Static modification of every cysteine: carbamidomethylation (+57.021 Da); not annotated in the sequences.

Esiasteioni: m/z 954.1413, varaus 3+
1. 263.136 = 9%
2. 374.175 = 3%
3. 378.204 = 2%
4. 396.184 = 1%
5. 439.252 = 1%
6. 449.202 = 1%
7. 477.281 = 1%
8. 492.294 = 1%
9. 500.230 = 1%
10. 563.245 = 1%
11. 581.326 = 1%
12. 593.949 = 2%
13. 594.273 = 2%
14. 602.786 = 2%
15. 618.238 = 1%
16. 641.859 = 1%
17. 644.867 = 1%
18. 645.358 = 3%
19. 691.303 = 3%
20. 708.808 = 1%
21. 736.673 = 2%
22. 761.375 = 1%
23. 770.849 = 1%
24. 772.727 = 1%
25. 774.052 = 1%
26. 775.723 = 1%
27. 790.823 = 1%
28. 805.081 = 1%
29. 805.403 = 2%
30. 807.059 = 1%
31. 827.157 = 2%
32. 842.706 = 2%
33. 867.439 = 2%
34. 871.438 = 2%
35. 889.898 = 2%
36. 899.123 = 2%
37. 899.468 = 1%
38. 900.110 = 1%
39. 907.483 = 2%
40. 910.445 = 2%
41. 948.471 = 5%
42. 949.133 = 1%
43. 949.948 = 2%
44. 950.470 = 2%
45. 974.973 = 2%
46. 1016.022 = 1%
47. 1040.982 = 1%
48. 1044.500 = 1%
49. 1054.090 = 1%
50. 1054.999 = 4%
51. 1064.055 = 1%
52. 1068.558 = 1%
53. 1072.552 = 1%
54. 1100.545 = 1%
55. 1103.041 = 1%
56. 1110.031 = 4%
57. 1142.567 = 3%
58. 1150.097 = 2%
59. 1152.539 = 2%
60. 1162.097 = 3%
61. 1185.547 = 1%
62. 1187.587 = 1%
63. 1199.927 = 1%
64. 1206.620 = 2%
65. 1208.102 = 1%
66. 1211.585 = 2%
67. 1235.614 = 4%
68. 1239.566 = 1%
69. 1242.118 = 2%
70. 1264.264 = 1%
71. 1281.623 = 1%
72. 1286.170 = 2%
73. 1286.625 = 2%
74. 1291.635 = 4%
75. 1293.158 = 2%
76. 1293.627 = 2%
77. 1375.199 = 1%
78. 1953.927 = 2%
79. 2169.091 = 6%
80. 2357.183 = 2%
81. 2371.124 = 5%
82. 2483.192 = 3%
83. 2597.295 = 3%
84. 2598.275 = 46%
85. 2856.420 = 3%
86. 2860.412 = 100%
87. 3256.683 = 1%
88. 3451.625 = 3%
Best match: IYTLSSNKPQRPGFSHENIQGGGEPF - 85%; alternatively other - 15%
PTMs: none
Elemental formula: C127H190N36O40
Monoisotopic mass: 2859.3940 Da
Precursor error: +2.8 ppm
Intensity explained: 57%
Protein match: Sorbin and SH3 domain-containing protein 2 (Sorbs2, Q3UTJ2)
Organism: Mus musculus
Measured neutral mass: 2859.402 Da
Peptide ends: one end was not made by the enzyme
Peak annotations:
* 263.136 = y2
* 449.202 = y4
* 563.245 = y6
* 691.303 = y7
* 1953.927 = y18
* 1185.547 = y22++
* 2483.192 = y23
* 1242.118 = y23++
* 378.204 = b3
* 907.483 = b8
* 644.867 = b11++
* 1206.620 = b22++
* 2598.275 = b24
* 374.175 = y3-H2O
* 761.375 = b7-H2O
* 948.471 = precursor-NH3+++
* 2860.412 = precursor

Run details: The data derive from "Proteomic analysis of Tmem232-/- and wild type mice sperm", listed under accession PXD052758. Species: Mus musculus. The study asks how loss of the transmembrane protein TMEM232 causes immotile, malformed sperm and male infertility in mice. Sperm from caudal epididymides of three Tmem232 knockout and three wild-type adult mice were compared by TMT-labelled quantitative proteomics. The proteins were cleaved with trypsin. Acquisition was done on timsTOF Pro. Where isotope peaks gave a fragment's charge, it was converted to its singly charged m/z.